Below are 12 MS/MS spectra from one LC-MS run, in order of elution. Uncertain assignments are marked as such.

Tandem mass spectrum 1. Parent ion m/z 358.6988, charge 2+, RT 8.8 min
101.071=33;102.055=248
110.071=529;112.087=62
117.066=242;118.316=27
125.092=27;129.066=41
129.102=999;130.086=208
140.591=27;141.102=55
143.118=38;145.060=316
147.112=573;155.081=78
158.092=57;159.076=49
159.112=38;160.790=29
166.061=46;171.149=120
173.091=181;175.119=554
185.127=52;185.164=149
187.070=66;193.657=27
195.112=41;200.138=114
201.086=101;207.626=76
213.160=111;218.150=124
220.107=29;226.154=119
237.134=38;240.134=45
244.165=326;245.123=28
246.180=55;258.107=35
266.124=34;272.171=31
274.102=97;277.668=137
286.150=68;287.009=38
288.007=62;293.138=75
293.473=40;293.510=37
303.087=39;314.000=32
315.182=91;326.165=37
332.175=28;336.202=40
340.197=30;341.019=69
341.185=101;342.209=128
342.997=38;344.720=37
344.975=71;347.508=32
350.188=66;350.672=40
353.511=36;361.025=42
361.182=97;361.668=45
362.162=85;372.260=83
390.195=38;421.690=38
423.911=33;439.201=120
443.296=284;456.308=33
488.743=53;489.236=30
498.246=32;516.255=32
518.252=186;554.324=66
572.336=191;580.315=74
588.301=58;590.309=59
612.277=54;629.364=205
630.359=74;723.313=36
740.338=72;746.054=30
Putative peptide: SGEAKPK - confident
Modifications: none
Backbone bonds with an ion: 6 of 6
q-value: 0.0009
Peptide ends: one end was not made by the enzyme
Residues whose order the peaks leave open: none
Peak identities: y1-H2O = 129.102 | y1 = 147.112 | y2 = 244.165 | b2 = 145.060 | y4 = 443.296 | Imm-E = 102.055 | a2 = 117.066 | y1-NH3 = 130.086 | y6 = 629.364 | y5 = 572.336 | y5-H2O 2+ = 277.668 | y2-H2O = 226.154 | b3 = 274.102 | y6 2+ = 315.182 | y3 = 372.260 | precursor-NH3 2+ = 350.188 | y5-H2O = 554.324 | int(GEA) = 258.107

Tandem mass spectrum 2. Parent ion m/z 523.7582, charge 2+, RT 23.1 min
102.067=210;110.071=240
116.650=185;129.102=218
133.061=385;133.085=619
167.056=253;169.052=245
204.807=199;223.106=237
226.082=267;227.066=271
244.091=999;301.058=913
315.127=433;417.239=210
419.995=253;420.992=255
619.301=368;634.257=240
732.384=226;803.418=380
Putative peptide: DQALSN(+0.98)AQAK - leaning or DQALSNAQ(+0.98)AK - doubtful
Peak identities, assuming the first: b2 = 244.091 | b3 = 315.127 | y8 = 803.418 | y6 = 619.301 | b2-NH3 = 227.066 | b2-H2O = 226.082 | y7 = 732.384 | y1-H2O = 129.102 | y4 = 417.239

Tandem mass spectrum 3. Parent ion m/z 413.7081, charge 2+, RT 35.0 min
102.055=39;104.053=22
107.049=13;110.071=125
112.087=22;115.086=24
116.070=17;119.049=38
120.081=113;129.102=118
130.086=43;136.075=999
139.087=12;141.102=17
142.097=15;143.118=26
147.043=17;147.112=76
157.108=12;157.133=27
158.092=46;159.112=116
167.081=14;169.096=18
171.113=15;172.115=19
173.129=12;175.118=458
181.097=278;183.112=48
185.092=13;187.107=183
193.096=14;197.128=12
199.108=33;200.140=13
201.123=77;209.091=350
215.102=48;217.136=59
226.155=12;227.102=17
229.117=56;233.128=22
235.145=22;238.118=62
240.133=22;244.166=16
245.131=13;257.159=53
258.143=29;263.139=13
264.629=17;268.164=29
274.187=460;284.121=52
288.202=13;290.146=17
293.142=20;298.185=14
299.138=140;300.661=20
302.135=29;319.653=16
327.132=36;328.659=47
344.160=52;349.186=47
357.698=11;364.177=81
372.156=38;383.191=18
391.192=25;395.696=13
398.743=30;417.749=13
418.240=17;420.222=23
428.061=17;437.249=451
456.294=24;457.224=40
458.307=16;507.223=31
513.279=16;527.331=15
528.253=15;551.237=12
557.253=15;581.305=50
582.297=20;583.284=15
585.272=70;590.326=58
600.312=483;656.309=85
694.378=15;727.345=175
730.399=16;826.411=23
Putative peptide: VAAGHTDR - fairly confident
Modifications: none
Backbone bonds with an ion: 7 of 7
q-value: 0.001
Peptide ends: one end was not made by the enzyme
Residues whose order the peaks leave open: none
Peak identities: y1 = 175.118 | y7 = 727.345 | Imm-H = 110.071 | y6 = 656.309 | y7 2+ = 364.177 | y5 = 585.272 | y6 2+ = 328.659 | y1-NH3 = 158.092 | a2 = 143.118 | y3 = 391.192 | precursor = 826.411 | Imm-R-NH3 = 112.087 | y5 2+ = 293.142 | y4 2+ = 264.629 | y2 = 290.146 | y6-H2O 2+ = 319.653 | y4 = 528.253 | b2 = 171.113 | y1-H2O = 157.108

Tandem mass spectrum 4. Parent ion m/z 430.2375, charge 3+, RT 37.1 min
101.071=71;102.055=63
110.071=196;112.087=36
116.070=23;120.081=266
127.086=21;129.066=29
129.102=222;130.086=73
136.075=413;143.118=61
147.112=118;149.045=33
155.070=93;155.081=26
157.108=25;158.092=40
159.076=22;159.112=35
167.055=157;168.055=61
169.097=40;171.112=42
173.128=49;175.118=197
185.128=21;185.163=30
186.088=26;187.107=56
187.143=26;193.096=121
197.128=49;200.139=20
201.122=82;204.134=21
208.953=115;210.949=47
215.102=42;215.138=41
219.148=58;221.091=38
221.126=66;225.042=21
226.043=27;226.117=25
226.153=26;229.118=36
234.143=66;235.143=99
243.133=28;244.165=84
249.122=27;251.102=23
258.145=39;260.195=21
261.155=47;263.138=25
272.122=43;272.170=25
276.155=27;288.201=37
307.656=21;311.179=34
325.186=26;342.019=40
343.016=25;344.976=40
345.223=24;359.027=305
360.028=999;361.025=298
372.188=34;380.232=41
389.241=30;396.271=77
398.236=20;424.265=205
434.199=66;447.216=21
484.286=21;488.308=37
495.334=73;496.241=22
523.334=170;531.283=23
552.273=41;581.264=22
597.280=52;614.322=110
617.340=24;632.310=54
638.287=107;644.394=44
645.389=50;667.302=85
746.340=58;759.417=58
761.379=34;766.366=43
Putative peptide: RPGIVVDYQNK - fairly confident
Modifications: none
Backbone bonds with an ion: 7 of 10
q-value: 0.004
Peptide ends: one end was not made by the enzyme
Residues whose order the peaks leave open: R1-G3, Y8-Q9
Peak identities: Imm-Y = 136.075 | y1-H2O = 129.102 | b4 = 424.265 | b5 = 523.334 | y1 = 147.112 | y5 = 667.302 | a4 = 396.271 | y1-NH3 = 130.086 | Imm-Q = 101.071 | y2 = 261.155 | y6 = 766.366 | y4 = 552.273 | Imm-R-NH3 = 112.087 | b3 = 311.179 | y3-NH3 = 372.188

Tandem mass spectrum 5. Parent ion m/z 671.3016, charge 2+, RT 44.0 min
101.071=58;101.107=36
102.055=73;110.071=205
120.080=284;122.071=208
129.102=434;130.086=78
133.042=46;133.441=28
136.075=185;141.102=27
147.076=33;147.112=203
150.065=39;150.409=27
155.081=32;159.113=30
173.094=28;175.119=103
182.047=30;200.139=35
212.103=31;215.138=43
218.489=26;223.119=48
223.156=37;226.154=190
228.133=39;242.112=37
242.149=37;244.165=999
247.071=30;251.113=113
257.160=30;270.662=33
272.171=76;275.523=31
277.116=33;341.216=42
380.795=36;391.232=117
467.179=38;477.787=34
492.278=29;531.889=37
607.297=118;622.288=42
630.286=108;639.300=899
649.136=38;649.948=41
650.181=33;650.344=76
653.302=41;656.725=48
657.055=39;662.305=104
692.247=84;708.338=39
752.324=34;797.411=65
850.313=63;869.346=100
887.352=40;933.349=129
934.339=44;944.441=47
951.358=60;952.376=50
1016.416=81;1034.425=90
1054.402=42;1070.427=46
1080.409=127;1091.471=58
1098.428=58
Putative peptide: (+27.99)-HTMM(+15.99)FSATFPK - tentative or HT(+27.99)MM(+15.99)FSATFPK - doubtful
Peak identities, assuming the first: y2 = 244.165 | precursor-CH4SO 2+ = 639.300 | y1-H2O = 129.102 | Imm-F = 120.080 | Imm-H = 110.071 | y1 = 147.112 | y2-H2O = 226.154 | b8-H2O = 933.349 | b9-H2O = 1080.409 | y3 = 391.232 | b9-CH4SO = 1034.425 | b5 = 692.247 | y1-NH3 = 130.086 | y6 = 650.344 | y7 = 797.411 | b7 = 850.313 | b8 = 951.358 | b9 = 1098.428 | y8 = 944.441 | a9 = 1070.427 | b8-H2O 2+ = 467.179 | Imm-K = 101.107 | y4 = 492.278

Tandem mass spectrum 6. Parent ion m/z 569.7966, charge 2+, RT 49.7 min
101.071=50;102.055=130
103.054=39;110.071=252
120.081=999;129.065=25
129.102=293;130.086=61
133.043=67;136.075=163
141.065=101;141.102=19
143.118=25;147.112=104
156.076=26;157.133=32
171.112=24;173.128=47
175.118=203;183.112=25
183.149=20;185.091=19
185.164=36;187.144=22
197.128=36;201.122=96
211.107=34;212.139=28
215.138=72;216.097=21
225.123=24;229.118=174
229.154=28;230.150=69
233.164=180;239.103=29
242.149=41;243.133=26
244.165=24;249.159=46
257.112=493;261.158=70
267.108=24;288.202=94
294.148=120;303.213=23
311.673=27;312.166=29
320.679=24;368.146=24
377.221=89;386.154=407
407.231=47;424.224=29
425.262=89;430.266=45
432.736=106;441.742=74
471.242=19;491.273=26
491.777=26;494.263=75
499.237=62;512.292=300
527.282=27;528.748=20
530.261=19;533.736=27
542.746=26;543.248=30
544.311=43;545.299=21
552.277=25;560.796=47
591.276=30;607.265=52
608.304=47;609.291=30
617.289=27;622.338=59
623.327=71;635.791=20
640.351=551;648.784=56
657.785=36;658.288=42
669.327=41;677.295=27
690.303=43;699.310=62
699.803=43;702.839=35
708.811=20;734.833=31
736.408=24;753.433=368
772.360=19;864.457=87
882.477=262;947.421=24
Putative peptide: (+27.99)-EVEIQSHLR - fairly confident
Modifications: formylation on the N-terminus
Backbone bonds with an ion: 8 of 8
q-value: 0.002
Residues whose order the peaks leave open: none
Peak identities: y5 = 640.351 | b2 = 257.112 | b3 = 386.154 | y6 = 753.433 | y4 = 512.292 | y7 = 882.477 | Imm-H = 110.071 | y1 = 175.118 | a2 = 229.118 | Imm-E = 102.055 | y7-H2O 2+ = 432.736 | y2 = 288.202 | y6 2+ = 377.221 | y3 = 425.262 | y7-H2O = 864.457 | y7 2+ = 441.742 | int(EI-CO) = 215.138 | y5-NH3 = 623.327 | b4 = 499.237 | y5-H2O = 622.338 | Imm-Q = 101.071 | int(IQ) = 242.149 | b5-H2O = 609.291 | b2-H2O = 239.103 | y5-NH3 2+ = 312.166 | y5-H2O 2+ = 311.673 | int(EI) = 243.133 | y8 2+ = 491.273 | y8 2+ 13C = 491.777 | int(EI-H2O) = 225.123 | y6-NH3 = 736.408 | y5 2+ = 320.679 | b3-H2O = 368.146 | int(QS) = 216.097 | a4 = 471.242

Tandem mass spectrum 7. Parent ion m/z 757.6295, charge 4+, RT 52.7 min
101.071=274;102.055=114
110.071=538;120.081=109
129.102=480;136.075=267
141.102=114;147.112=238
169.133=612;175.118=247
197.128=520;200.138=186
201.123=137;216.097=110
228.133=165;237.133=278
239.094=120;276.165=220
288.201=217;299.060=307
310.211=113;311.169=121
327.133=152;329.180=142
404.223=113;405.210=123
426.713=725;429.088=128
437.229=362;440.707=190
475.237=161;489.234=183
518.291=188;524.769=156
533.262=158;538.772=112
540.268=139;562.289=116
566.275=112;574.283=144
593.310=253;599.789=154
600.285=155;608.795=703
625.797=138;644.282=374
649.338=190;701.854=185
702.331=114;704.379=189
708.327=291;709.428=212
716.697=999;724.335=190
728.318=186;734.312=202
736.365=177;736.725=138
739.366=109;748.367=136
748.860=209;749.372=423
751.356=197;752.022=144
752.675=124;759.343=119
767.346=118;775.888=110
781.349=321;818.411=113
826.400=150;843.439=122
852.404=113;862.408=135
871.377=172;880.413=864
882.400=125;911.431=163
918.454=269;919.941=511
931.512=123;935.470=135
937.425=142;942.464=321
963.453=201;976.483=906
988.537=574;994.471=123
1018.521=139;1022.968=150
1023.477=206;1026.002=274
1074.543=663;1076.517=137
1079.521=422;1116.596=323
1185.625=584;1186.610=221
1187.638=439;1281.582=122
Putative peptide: VHKEDDGVPVIC(+57.02)QVEHPAVTGNLQ(+0.98)TQR - tentative or VHKEDDGVPVIC(+57.02)QVEHPAVTGNLQTQ(+0.98)R - doubtful
Peak identities, assuming the first: y19 3+ = 716.697 | y17 2+ = 976.483 | b8 = 880.413 | y19 2+ = 1074.543 | y11 = 1185.625 | Imm-H = 110.071 | y16 2+ = 919.941 | b7 = 781.349 | b2 = 237.133 | Imm-Q = 101.071 | y18 2+ = 1026.002 | y8 = 918.454 | y11 2+ = 593.310 | y1 = 175.118 | b6 = 724.335 | b8 2+ = 440.707 | b9 2+ = 489.234 | y16-NH3 2+ = 911.431 | y4 = 533.262 | int(AVTG) = 329.180 | b10 = 1076.517 | b8-H2O = 862.408 | Imm-E = 102.055 | int(PVI) = 310.211 | y3 = 404.223 | b10 2+ = 538.772 | y14 2+ = 775.888 | b13 2+ = 739.366

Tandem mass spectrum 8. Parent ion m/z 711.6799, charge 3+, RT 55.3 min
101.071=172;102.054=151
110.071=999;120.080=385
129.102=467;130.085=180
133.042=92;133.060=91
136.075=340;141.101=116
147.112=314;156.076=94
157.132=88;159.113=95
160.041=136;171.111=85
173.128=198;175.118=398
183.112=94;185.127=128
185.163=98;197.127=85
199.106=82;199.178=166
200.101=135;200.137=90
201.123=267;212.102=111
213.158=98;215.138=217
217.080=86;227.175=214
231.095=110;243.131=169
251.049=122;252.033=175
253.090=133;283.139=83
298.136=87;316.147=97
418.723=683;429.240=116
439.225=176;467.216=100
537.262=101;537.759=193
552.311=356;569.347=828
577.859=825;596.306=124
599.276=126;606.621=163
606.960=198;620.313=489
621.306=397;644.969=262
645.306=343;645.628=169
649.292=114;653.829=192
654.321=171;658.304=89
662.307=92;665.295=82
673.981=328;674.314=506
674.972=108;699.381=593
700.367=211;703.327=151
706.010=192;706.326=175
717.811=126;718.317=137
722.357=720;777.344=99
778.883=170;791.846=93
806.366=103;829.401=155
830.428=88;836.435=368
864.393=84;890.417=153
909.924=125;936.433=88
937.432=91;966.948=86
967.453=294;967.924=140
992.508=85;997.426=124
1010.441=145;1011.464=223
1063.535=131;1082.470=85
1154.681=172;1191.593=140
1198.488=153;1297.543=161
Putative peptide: LSDC(+57.02)TIHDGAAGVHFIYTR - confident
Modifications: carbamidomethylation on C4
Backbone bonds with an ion: 11 of 18
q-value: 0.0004
Peptide ends: one end was not made by the enzyme
Residues whose order the peaks leave open: C4-I6, G9-V13, Y17-T18
Peak identities: Imm-H = 110.071 | y13 2+ = 722.357 | y6 2+ = 418.723 | y5 = 699.381 | y18 3+ 13C = 674.314 | y1 = 175.118 | Imm-F = 120.080 | y6 = 836.435 | y4 = 552.311 | y12-NH3 2+ = 645.306 | Imm-Y = 136.075 | y18 3+ = 673.981 | b2 = 201.123 | y17 3+ = 644.969 | a2 = 173.128 | y12 2+ = 653.829 | y3 = 439.225 | int(GAA) = 200.101 | y11 2+ = 596.306 | b13 2+ = 649.292 | b3 = 316.147 | b2-H2O = 183.112 | Imm-C(cam) = 133.042 | b3-H2O = 298.136 | y17 2+ = 966.948

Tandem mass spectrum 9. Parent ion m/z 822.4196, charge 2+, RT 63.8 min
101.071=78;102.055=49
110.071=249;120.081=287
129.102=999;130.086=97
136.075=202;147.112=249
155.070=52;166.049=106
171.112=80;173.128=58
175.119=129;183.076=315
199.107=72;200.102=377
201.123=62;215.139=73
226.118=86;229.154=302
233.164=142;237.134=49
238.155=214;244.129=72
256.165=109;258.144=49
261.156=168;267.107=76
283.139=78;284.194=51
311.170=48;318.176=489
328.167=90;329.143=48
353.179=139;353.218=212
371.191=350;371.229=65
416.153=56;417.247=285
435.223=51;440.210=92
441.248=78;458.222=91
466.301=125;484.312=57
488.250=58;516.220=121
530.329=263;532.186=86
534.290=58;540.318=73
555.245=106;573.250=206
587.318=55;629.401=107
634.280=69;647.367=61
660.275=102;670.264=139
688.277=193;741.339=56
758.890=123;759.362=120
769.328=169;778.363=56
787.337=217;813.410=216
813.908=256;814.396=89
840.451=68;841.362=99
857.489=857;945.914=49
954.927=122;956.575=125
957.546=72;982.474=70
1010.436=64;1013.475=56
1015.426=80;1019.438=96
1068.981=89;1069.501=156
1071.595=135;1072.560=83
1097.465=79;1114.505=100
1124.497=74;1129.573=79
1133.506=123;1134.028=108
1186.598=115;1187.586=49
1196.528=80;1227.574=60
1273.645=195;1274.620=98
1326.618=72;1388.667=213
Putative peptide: (+27.99)-VKDSDDVPMVLVGNK - fairly confident
Modifications: formylation on the N-terminus
Backbone bonds with an ion: 13 of 14
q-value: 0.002
Residues whose order the peaks leave open: P8-M9
Peak identities: y1-H2O = 129.102 | y8 = 857.489 | y3 = 318.176 | b3 = 371.191 | y4 = 417.247 | y5 = 530.329 | precursor-NH3 2+ = 813.908 | y1 = 147.112 | b7 = 787.337 | precursor-H2O 2+ = 813.410 | b2-H2O = 238.155 | y13 = 1388.667 | b5 = 573.250 | y12 = 1273.645 | b6 = 688.277 | b7-H2O = 769.328 | y2 = 261.156 | b3-H2O = 353.179 | b6-H2O = 670.264 | y10 = 1071.595 | y14 2+ = 758.890 | y11 = 1186.598 | b2 = 256.165 | y6 = 629.401 | b5-H2O = 555.245 | b10 = 1114.505 | y1-NH3 = 130.086 | b4-H2O = 440.210 | b4 = 458.222 | int(VPM) = 328.167 | b9 = 1015.426 | b10-NH3 = 1097.465 | int(PMVL) = 441.248 | int(PMVLV) = 540.318 | y2-NH3 = 244.129 | y8-NH3 = 840.451 | b11 = 1227.574

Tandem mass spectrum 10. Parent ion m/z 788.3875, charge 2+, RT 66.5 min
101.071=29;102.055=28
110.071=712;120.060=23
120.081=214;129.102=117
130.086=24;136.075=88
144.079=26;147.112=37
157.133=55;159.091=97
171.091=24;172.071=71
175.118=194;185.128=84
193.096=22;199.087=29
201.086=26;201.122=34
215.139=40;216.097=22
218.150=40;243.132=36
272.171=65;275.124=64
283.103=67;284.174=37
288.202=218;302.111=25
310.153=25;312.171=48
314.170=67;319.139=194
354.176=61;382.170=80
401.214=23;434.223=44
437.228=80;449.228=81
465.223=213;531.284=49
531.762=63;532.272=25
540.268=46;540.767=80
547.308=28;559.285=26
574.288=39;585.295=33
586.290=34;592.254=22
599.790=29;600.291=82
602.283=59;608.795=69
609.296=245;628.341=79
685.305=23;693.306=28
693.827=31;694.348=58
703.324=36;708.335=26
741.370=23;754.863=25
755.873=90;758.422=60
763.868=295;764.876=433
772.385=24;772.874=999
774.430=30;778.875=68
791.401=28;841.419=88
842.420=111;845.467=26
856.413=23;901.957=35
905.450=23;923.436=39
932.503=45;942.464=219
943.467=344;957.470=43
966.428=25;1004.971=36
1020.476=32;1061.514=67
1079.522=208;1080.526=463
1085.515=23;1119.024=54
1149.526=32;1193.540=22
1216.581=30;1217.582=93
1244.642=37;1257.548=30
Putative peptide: LAEIEDM(+15.99)PLFEPR - leaning
Peak identities: Imm-F = 120.081 | y1 = 175.118 | b2 = 185.128 | b3 = 314.170 | y2 = 272.171 | y6 = 758.422 | a2 = 157.133 | y9 = 1149.526 | y8 = 1020.476 | Imm-E = 102.055 | y7 = 905.450 | y3 = 401.214

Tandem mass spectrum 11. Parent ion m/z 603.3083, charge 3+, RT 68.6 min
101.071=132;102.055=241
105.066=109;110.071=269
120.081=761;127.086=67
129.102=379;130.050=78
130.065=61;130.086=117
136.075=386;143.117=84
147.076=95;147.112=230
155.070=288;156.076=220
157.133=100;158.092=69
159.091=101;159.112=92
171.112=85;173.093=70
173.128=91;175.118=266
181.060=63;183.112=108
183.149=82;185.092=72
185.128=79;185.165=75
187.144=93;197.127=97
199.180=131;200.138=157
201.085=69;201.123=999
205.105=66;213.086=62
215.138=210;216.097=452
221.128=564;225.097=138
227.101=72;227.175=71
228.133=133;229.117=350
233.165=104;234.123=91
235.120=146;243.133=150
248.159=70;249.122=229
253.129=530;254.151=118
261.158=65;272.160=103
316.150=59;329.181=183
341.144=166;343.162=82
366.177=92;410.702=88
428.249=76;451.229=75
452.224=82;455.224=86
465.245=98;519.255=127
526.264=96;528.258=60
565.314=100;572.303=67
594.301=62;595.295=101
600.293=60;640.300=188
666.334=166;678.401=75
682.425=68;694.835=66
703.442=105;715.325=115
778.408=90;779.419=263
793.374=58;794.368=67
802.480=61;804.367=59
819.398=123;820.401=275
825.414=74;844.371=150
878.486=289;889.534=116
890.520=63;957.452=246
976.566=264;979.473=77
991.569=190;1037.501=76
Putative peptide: NSLHLLM(+15.99)ETLNATTPH - fairly confident
Modifications: oxidation on M7
Backbone bonds with an ion: 10 of 15
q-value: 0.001
Peptide ends: one end was not made by the enzyme
Residues whose order the peaks leave open: N1-H4, E8-T9
Peak identities: y2 = 253.129 | Imm-H = 110.071 | Imm-E = 102.055 | y1 = 156.076 | y6 = 640.300 | y2-H2O = 235.120 | b9-H2O 2+ = 519.255 | b5 = 565.314 | y5 = 526.264 | b14 2+ = 778.408 | y4 = 455.224 | b4 = 452.224 | b9-H2O = 1037.501 | b6 = 678.401 | b7 = 825.414 | b9 2+ = 528.258

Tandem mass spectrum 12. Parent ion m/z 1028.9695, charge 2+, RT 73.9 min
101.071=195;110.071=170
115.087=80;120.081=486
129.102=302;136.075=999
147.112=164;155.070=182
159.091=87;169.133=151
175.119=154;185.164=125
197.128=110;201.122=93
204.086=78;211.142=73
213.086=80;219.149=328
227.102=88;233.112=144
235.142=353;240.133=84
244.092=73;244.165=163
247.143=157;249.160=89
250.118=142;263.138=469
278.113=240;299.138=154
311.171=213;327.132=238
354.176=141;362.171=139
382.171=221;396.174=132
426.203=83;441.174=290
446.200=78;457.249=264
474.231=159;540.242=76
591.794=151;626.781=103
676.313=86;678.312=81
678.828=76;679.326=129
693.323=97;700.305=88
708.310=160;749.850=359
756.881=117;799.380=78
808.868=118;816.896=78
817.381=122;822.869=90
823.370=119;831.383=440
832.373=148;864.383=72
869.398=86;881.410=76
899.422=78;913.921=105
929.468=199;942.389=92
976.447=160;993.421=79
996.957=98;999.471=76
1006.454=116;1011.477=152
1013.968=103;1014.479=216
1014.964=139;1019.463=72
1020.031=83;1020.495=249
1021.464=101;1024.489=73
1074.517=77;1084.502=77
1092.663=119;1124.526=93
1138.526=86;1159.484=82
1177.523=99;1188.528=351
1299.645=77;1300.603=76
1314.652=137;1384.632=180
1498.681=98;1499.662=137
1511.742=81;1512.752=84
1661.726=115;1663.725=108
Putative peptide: FVDGLM(+15.99)IHSGDPVNYYVD - fairly confident
Modifications: oxidation on M6
Backbone bonds with an ion: 7 of 17
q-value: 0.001
Peptide ends: one end was not made by the enzyme
Residues whose order the peaks leave open: F1-V2, G4-D11, P12-V13, V17-D18
Peak identities: Imm-Y = 136.075 | Imm-F = 120.081 | b15 2+ = 831.383 | b14 2+ = 749.850 | b11 = 1188.528 | a2 = 219.149 | int(NYY) = 441.174 | int(PVN) = 311.171 | b13 = 1384.632 | Imm-H = 110.071 | int(PVNY) = 474.231 | b2 = 247.143 | y2 = 233.112 | b3 = 362.171 | y3 = 396.174 | b15-NH3 2+ 13C = 823.370 | b14 = 1498.681 | b11-CH4SO = 1124.526 | b15-NH3 2+ = 822.869 | y7 = 869.398 | int(YYV) = 426.203 | int(VNYY) = 540.242

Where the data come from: Organism of origin: Homo sapiens. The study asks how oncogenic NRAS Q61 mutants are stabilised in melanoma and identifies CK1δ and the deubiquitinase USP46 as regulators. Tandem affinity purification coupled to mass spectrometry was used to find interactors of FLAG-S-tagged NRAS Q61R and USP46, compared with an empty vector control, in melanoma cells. Sample details: material: cells; treatment: bait: FLAG-S-USP46; extract: tandem affinity purification (anti-FLAG then S-protein). Protease: trypsin. The spectra come from Q Exactive, and fragmentation was by HCD.